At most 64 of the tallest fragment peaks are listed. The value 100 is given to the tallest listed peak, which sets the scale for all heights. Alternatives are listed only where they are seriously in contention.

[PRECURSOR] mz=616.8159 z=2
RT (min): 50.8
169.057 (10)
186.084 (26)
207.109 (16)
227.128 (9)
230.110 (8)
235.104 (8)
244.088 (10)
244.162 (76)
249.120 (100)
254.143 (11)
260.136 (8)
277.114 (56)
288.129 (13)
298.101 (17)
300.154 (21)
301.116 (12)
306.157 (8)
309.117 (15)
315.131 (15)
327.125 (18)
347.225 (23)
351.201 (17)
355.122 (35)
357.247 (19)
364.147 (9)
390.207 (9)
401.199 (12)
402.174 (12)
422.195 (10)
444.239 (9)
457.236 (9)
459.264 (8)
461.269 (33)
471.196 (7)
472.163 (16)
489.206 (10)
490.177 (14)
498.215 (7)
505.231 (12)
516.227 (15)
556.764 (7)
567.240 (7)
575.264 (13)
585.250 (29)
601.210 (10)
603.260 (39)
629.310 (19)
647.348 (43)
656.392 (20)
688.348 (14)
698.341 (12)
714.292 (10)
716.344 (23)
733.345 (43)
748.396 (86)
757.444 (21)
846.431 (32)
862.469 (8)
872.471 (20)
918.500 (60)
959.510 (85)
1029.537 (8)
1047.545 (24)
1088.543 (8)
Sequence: ANEGLTWNSLK (99%)
Theoretical neutral mass: 1231.6197 Da; Precursor mass error: -2.0 ppm; Matched intensity: 31%; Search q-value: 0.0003; Measured neutral mass: 1231.617 Da; Residues the ladder does not order: A1-N2, G4-L5, S9-K11
Fragment matches:
169.057 (10) <none>
186.084 (26) <b2>
207.109 (16) <none>
227.128 (9) <none>
230.110 (8) <none>
235.104 (8) <none>
244.088 (10) <none>
244.162 (76) <none>
249.120 (100) <none>
254.143 (11) <none>
260.136 (8) <none>
277.114 (56) <none>
288.129 (13) <none>
298.101 (17) <b3-17>
300.154 (21) <internal-EGL>
301.116 (12) <none>
306.157 (8) <none>
309.117 (15) <none>
315.131 (15) <b3>
327.125 (18) <none>
347.225 (23) <y3>
351.201 (17) <none>
355.122 (35) <b4-17>
357.247 (19) <none>
364.147 (9) <none>
390.207 (9) <none>
401.199 (12) <internal-EGLT>
402.174 (12) <internal-TWN>
422.195 (10) <none>
444.239 (9) <y4-17>
457.236 (9) <none>
459.264 (8) <none>
461.269 (33) <y4>
471.196 (7) <none>
472.163 (16) <none>
489.206 (10) <internal-TWNS>
490.177 (14) <none>
498.215 (7) <none>
505.231 (12) <none>
516.227 (15) <none>
556.764 (7) <none>
567.240 (7) <none>
575.264 (13) <none>
585.250 (29) <none>
601.210 (10) <none>
603.260 (39) <none>
629.310 (19) <none>
647.348 (43) <y5>
656.392 (20) <none>
688.348 (14) <none>
698.341 (12) <none>
714.292 (10) <none>
716.344 (23) <none>
733.345 (43) <none>
748.396 (86) <y6>
757.444 (21) <none>
846.431 (32) <none>
862.469 (8) <none>
872.471 (20) <none>
918.500 (60) <y8>
959.510 (85) <none>
1029.537 (8) <y9-18>
1047.545 (24) <y9>
1088.543 (8) <none>

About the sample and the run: Enzyme used for proteolysis: trypsin. Spectrometer: impact II.